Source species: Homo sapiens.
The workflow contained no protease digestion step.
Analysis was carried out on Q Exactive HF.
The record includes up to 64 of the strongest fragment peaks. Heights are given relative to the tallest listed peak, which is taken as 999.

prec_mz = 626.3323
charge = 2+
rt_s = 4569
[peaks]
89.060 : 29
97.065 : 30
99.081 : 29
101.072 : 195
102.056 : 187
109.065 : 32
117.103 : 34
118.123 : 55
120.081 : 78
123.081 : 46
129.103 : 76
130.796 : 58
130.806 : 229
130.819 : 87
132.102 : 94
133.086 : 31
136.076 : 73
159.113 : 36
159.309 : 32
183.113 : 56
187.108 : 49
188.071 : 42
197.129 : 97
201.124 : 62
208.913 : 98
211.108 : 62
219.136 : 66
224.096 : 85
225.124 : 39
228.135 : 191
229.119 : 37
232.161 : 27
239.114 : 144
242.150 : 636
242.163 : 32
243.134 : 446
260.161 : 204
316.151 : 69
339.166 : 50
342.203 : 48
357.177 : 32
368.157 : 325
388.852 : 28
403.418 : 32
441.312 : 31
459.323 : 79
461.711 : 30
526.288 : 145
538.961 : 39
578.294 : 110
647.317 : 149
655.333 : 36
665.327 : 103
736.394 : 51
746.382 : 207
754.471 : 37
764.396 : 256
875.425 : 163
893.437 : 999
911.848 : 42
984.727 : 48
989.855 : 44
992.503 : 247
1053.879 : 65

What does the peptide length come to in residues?
The peptide is 11 residues long.

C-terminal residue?
The residue is leucine or isoleucine (L/I).

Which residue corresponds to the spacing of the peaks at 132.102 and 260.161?
The gap amounts to 128.059; the matching residue is glutamine (Q) at residue mass 128.059.

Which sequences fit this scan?
THEPISVEVQL (confident, 99%)

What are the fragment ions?
b8 893.437 | y2-H2O 242.150 | y2-NH3 243.134 | b3 368.157 | b7 764.396 | b9 992.503 | b7-H2O 746.382 | y2 260.161 | immonium Q 101.072 | internal-VQ 228.135 | immonium E 102.056 | b8-H2O 875.425 | b6-H2O 647.317 | internal-PISVE 526.288 | b2 239.114 | b5 578.294 | b6 665.327 | y1 132.102 | internal-SVE 316.151 | internal-VE-H2O 211.108 | internal-IS 201.124 | internal-IS-H2O 183.113 | internal-EVQ-H2O 339.166 | internal-SV 187.108 | y3-NH3 342.203 | internal-VE 229.119 | internal-SV-CO 159.113 | internal-EVQ 357.177